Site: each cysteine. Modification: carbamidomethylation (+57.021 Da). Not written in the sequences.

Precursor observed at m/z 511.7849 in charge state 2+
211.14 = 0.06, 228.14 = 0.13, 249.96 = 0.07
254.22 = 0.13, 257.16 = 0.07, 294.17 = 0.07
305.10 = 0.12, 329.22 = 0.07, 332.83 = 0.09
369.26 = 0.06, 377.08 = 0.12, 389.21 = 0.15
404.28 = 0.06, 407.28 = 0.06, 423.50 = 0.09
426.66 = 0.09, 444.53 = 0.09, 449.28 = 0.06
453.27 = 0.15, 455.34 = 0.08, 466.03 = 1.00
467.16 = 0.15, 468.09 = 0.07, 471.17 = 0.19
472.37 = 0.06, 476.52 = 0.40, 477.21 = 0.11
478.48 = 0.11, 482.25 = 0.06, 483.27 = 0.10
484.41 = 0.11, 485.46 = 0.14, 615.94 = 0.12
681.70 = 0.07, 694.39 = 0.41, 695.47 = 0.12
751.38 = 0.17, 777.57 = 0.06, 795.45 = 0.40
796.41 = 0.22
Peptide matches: {"VQTPEVDVK(+8.01)": "99%"}
PTMs: a heavy SILAC label on K9; Chemical formula: C38[13C]6H75N9[15N]2O16; Calculated mass: 1021.5535 Da; Error: +1.7 ppm; Share of listed intensity explained: 34%; Bond coverage: 4 of 8; Measured neutral mass: 1021.555 Da
Fragment annotation: 694.39 = y_6, 795.45 = y_7, 796.41 = y_7 M+1, 751.38 = b_7-18, 453.27 = y_8-18^2, 228.14 = b_2, 254.22 = y_2, 695.47 = y_6 M+1, 329.22 = b_3, 777.57 = y_7-18, 211.14 = b_2-17, 369.26 = y_3

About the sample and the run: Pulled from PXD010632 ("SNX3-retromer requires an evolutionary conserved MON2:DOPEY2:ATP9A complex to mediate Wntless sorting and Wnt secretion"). The material is from Homo sapiens. Experimental condition: strain: RPE-1; material: cell lysate; extract: GFP nanotrap immunoprecipitation; silac channels: GFP (light), GFP-SNX3 (medium), GFP-SNX12 (heavy). Proteolytic enzyme: trypsin. Note that the data were acquired on LTQ Orbitrap Velos with CID fragmentation. The fragment scans are low resolution (about ±0.5 m/z).